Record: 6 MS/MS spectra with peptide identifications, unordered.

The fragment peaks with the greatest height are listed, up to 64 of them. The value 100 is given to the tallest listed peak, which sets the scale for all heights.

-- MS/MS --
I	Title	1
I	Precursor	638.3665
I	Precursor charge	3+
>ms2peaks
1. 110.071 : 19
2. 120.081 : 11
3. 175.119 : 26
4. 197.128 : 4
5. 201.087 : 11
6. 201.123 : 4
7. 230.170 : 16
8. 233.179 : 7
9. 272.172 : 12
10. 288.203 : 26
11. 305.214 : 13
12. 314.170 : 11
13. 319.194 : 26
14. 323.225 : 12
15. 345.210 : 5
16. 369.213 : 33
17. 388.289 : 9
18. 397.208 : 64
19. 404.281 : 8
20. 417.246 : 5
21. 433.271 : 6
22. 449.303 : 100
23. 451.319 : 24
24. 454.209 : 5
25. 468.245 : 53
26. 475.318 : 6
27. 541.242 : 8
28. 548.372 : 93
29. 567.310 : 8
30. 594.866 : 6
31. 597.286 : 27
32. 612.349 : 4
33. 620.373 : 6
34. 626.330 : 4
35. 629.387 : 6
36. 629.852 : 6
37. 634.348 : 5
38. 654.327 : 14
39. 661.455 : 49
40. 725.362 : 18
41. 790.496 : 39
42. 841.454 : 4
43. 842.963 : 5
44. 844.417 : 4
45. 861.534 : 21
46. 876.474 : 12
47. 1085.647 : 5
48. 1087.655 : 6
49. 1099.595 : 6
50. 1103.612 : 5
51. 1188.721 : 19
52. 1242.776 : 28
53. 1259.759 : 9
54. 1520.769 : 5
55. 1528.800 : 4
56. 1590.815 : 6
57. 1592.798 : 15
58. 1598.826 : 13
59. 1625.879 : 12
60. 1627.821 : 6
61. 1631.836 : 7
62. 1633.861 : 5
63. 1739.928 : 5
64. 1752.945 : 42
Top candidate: [+304.2071]-C[+45.9877]SLAPLK[+304.2071]EELR (90%)
Peak annotations:
| m/z | ion |
|---|---|
| 175.12 | y1+ |
| 288.20 | y2+ |
| 417.25 | y3+ |
| 1188.72 | y7+ |
| 594.87 | y7++ |
| 1259.76 | y8+ |
| 454.21 | b1+ |
| 541.24 | b2+ |
| 654.33 | b3+ |
| 725.36 | b4+ |
| 1625.88 | b9+ |
| 626.33 | a3+ |
| 305.21 | intact tag |

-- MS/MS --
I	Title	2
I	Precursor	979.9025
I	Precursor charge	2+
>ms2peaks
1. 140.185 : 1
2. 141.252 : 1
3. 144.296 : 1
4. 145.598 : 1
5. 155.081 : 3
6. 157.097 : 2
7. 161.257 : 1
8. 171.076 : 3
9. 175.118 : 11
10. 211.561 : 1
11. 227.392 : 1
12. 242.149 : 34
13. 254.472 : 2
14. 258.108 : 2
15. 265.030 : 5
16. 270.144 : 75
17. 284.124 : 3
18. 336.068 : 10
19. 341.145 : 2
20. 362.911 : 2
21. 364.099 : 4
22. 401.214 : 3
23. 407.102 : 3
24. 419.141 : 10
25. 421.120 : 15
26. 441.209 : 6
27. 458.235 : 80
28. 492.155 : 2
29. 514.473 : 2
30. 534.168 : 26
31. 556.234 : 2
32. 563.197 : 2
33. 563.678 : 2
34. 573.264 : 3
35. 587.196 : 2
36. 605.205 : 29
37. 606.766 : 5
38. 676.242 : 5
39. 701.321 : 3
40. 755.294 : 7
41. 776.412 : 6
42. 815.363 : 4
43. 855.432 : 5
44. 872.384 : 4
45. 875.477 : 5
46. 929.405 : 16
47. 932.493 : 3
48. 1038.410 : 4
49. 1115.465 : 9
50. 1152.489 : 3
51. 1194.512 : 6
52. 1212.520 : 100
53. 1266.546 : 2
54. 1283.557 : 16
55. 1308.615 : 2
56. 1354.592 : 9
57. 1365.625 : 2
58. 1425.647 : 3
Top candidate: [+42.0106]-AGVC[+45.9877]DAAAPGEGGGGGADGPER (90%)
Peak annotations:
| m/z | ion |
|---|---|
| 175.12 | y1+ |
| 401.21 | y3+ |
| 458.24 | y4+ |
| 573.26 | y5+ |
| 701.32 | y7+ |
| 815.36 | y9+ |
| 872.38 | y10+ |
| 929.41 | y11+ |
| 1115.47 | y13+ |
| 1212.52 | y14+ |
| 606.77 | y14++ |
| 1283.56 | y15+ |
| 1354.59 | y16+ |
| 171.08 | b2+ |
| 270.14 | b3+ |
| 419.14 | b4+ |
| 534.17 | b5+ |
| 605.21 | b6+ |
| 676.24 | b7+ |
| 441.21 | y4-NH3+ |
| 556.23 | y5-NH3+ |
| 1194.51 | y14-H2O+ |
| 587.20 | b6-H2O+ |
| 242.15 | a3+ |
| 155.08 | internal-PG |
| 157.10 | internal-GV |
| 258.11 | internal-DAA |
| 265.03 | internal-C[+45.9877]D |
| 284.12 | internal-PGE |
| 336.07 | internal-C[+45.9877]DA |
| 341.15 | internal-PGEG |
| 364.10 | internal-VC[+45.9877]D |
| 407.10 | internal-C[+45.9877]DAA |
| 421.12 | internal-GVC[+45.9877]D |

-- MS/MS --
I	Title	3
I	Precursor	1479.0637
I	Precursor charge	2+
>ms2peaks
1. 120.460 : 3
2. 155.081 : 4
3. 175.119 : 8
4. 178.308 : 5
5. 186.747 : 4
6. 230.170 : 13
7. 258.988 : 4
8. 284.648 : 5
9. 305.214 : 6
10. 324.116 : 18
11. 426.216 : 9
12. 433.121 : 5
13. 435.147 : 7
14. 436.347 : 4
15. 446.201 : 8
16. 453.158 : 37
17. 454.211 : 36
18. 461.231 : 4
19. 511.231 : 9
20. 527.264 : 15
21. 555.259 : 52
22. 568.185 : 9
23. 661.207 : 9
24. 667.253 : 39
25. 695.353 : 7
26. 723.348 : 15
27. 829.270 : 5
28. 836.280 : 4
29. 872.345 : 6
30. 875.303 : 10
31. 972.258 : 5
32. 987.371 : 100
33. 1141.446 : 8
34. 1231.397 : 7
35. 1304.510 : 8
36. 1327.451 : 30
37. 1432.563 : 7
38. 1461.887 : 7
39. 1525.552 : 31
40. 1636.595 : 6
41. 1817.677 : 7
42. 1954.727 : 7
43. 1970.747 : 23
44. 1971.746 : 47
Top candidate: [+304.2071]-C[+45.9877]TPAC[+45.9877]DPGYQPTPGGGC[+45.9877]QDVDEC[+45.9877]R (90%)
Peak annotations:
| m/z | ion |
|---|---|
| 175.12 | y1+ |
| 324.12 | y2+ |
| 453.16 | y3+ |
| 568.19 | y4+ |
| 667.25 | y5+ |
| 1327.45 | y12+ |
| 1525.55 | y14+ |
| 1970.75 | y18+ |
| 454.21 | b1+ |
| 555.26 | b2+ |
| 723.35 | b4+ |
| 872.35 | b5+ |
| 987.37 | b6+ |
| 1141.45 | b8+ |
| 1304.51 | b9+ |
| 1432.56 | b10+ |
| 435.15 | y3-H2O+ |
| 1636.60 | y15-NH3+ |
| 426.22 | a1+ |
| 527.26 | a2+ |
| 695.35 | a4+ |
| 155.08 | internal-PG |
| 433.12 | internal-PAC[+45.9877]D |
| 446.20 | internal-PGYQ |
| 305.21 | intact tag |
| 1971.75 | y18+ M+1 |

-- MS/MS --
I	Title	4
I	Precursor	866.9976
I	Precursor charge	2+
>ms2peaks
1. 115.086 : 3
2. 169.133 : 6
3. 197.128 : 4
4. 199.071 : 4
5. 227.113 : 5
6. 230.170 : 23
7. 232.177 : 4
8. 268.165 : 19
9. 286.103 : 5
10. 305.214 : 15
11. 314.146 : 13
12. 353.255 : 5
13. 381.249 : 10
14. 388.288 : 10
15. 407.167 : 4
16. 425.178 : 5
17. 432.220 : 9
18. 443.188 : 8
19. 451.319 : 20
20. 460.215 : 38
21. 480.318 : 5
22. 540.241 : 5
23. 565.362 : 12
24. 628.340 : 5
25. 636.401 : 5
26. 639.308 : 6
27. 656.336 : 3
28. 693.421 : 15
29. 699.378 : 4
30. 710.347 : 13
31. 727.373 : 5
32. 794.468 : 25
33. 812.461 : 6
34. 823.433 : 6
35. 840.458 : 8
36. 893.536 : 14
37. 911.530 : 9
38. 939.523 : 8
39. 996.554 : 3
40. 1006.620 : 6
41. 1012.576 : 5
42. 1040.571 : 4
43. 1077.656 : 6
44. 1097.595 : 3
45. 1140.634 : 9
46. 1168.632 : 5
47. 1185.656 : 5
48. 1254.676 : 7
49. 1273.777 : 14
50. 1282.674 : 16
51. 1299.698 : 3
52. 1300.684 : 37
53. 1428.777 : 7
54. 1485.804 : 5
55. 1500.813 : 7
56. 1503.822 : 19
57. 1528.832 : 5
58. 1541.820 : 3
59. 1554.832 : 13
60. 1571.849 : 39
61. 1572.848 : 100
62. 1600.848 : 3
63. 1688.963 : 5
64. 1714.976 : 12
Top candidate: (+42.01)-SSSRPVALVTGANK(+304.21) (99%)
Mass error: +0.1 ppm
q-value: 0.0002
Peak annotations:
| m/z | ion |
|---|---|
| 451.32 | y1+ |
| 565.36 | y2+ |
| 636.40 | y3+ |
| 693.42 | y4+ |
| 794.47 | y5+ |
| 893.54 | y6+ |
| 1006.62 | y7+ |
| 1077.66 | y8+ |
| 1273.78 | y10+ |
| 460.22 | b4+ |
| 656.34 | b6+ |
| 727.37 | b7+ |
| 840.46 | b8+ |
| 939.52 | b9+ |
| 1040.57 | b10+ |
| 1097.60 | b11+ |
| 1168.63 | b12+ |
| 1282.67 | b13+ |
| 199.07 | b2-H2O+ |
| 286.10 | b3-H2O+ |
| 443.19 | b4-NH3+ |
| 540.24 | b5-NH3+ |
| 639.31 | b6-NH3+ |
| 710.35 | b7-NH3+ |
| 823.43 | b8-NH3+ |
| 432.22 | a4+ |
| 628.34 | a6+ |
| 699.38 | a7+ |
| 812.46 | a8+ |
| 911.53 | a9+ |
| 1012.58 | a10+ |
| 1140.63 | a12+ |
| 1254.68 | a13+ |
| 268.17 | internal-PVA |
| 381.25 | internal-PVAL |
| 480.32 | internal-PVALV |
| 305.21 | intact tag |

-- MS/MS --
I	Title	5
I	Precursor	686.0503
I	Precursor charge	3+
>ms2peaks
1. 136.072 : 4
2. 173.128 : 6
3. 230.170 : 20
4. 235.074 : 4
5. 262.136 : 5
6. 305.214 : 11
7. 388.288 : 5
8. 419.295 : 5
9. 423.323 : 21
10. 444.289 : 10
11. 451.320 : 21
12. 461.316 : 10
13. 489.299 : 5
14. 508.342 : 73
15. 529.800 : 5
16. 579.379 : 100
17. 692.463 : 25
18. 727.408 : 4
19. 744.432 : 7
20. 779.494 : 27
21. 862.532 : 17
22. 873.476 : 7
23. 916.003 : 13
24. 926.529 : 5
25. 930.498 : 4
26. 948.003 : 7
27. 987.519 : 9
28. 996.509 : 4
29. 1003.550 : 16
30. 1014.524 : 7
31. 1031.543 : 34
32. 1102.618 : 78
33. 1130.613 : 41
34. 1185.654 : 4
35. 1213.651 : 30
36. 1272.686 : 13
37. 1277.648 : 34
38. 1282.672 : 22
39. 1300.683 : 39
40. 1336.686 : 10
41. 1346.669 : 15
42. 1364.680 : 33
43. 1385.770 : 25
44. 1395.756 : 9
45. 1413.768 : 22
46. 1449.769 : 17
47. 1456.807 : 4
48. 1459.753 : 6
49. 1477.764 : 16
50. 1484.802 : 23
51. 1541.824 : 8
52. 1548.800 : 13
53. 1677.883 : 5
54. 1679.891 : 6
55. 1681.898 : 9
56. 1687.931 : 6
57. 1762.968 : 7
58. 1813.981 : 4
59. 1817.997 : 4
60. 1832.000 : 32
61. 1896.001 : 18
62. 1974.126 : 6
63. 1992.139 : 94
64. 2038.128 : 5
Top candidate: (+304.21)-RPGEEGTVM(+15.99)SLAGK(+304.21) (99%)
Mass error: +0.5 ppm
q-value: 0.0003
Peak annotations:
| m/z | ion |
|---|---|
| 451.32 | y1+ |
| 508.34 | y2+ |
| 579.38 | y3+ |
| 692.46 | y4+ |
| 779.49 | y5+ |
| 926.53 | y6+ |
| 461.32 | b1+ |
| 744.43 | b4+ |
| 873.48 | b5+ |
| 930.50 | b6+ |
| 1031.54 | b7+ |
| 1130.61 | b8+ |
| 1277.65 | b9+ |
| 1364.68 | b10+ |
| 1477.76 | b11+ |
| 1548.80 | b12+ |
| 862.53 | y6-CH4SO+ |
| 727.41 | b4-NH3+ |
| 1014.52 | b7-NH3+ |
| 1213.65 | b9-CH4SO+ |
| 1300.68 | b10-CH4SO+ |
| 1346.67 | b10-H2O+ |
| 1413.77 | b11-CH4SO+ |
| 1459.75 | b11-H2O+ |
| 1484.80 | b12-CH4SO+ |
| 1541.82 | b13-CH4SO+ |
| 1003.55 | a7+ |
| 1102.62 | a8+ |
| 1336.69 | a10+ |
| 1449.77 | a11+ |
| 235.07 | internal-M(+15.99)S |
| 305.21 | intact tag |

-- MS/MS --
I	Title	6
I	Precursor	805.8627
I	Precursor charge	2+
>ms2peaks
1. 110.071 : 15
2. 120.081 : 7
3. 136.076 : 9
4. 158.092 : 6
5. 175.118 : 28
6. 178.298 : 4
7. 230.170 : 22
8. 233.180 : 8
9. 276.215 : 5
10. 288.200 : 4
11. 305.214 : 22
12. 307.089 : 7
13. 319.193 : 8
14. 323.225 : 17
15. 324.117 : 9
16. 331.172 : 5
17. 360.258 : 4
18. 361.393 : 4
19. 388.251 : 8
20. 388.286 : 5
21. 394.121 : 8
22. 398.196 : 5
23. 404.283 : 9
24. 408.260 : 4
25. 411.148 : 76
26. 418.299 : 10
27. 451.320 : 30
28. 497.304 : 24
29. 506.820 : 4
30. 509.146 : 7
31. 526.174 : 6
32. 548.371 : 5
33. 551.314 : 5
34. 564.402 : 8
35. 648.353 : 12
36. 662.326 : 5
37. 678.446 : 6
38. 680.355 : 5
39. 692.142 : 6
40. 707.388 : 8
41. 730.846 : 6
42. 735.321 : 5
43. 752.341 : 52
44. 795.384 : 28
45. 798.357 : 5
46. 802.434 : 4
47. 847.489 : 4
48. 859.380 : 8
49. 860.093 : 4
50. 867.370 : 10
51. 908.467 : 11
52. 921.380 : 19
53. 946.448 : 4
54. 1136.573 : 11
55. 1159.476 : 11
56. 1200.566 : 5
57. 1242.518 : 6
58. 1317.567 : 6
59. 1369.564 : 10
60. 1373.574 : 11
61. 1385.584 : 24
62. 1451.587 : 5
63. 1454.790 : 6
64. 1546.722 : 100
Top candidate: [+304.2071]-M[+15.9949]YEDLLDSC[+45.9877]R (90%)
Peak annotations:
| m/z | ion |
|---|---|
| 175.12 | y1+ |
| 324.12 | y2+ |
| 411.15 | y3+ |
| 526.17 | y4+ |
| 752.34 | y6+ |
| 867.37 | y7+ |
| 1159.48 | y9+ |
| 859.38 | b4+ |
| 1200.57 | b7+ |
| 158.09 | y1-NH3+ |
| 307.09 | y2-NH3+ |
| 394.12 | y3-NH3+ |
| 509.15 | y4-NH3+ |
| 735.32 | y6-NH3+ |
| 551.31 | b2-CH4SO+ |
| 680.36 | b3-CH4SO+ |
| 795.38 | b4-CH4SO+ |
| 908.47 | b5-CH4SO+ |
| 1136.57 | b7-CH4SO+ |
| 136.08 | imm(Y) |
| 305.21 | intact tag |

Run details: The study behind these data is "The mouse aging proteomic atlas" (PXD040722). Material from Mus musculus was analysed. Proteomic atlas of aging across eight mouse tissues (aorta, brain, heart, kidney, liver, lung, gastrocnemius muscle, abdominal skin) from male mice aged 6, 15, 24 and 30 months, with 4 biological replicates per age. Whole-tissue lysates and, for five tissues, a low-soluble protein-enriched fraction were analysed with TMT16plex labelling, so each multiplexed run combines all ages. Tissue pulverised in liquid nitrogen; whole-tissue lysate in Laemmli buffer or low-soluble fraction after SDS/water washes; S-Trap trypsin digestion, TMT16plex labelling, high-pH RP fractionation; nano-LC C18 on Orbitrap Fusion Lumos, positive DDA. Proteins were subjected to digestion with trypsin. Source instrument: Orbitrap Fusion Lumos.